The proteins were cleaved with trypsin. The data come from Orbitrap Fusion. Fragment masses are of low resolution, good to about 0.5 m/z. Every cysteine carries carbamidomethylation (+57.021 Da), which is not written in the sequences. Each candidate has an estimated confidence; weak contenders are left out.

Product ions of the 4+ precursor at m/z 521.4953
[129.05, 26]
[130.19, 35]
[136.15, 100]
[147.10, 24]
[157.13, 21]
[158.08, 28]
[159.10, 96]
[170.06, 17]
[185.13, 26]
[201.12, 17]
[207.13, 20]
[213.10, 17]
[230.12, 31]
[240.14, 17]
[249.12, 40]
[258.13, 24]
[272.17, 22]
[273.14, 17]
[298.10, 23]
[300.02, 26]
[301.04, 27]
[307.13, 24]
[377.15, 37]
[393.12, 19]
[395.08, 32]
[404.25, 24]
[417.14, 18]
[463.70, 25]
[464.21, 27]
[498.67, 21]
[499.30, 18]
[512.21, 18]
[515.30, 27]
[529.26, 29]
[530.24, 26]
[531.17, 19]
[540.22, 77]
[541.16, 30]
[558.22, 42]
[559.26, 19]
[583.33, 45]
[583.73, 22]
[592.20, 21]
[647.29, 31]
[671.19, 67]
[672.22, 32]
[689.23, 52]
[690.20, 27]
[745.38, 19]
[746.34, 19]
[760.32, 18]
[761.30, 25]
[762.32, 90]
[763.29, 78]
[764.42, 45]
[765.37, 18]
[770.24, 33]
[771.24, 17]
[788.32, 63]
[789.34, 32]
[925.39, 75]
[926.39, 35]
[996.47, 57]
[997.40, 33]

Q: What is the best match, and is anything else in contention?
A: EQHYMVIWAYDNEKEK (0.99)

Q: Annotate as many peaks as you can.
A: 147.10 (y1), 404.25 (y3), 647.29 (y5), 762.32 (y6), 925.39 (y7), 996.47 (y8), 498.67 (y8^2), 592.20 (y9^2), 558.22 (b4), 689.23 (b5), 788.32 (b6), 129.05 (y1-H2O), 515.30 (y4-H2O), 240.14 (b2-H2O), 377.15 (b3-H2O), 540.22 (b4-H2O), 671.19 (b5-H2O), 230.12 (a2), 760.32 (a6), 258.13 (b2 or y2-H2O), 395.08 (b3 or y9^3), 136.15 (imm(Y)), 159.10 (imm(W)), 559.26 (b4 M+1), 672.22 (b5-H2O M+1), 690.20 (b5 M+1), 789.34 (b6 M+1), 926.39 (y7 M+1), 997.40 (y8 M+1)

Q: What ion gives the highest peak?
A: m/z 136.15 is identified as imm(Y), representing the immonium ion of tyrosine.

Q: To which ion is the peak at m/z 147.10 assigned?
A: The ion y1 accounts for m/z 147.10: the last residue (K), charge 1+.

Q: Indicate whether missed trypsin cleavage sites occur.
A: 1 missed: after K14.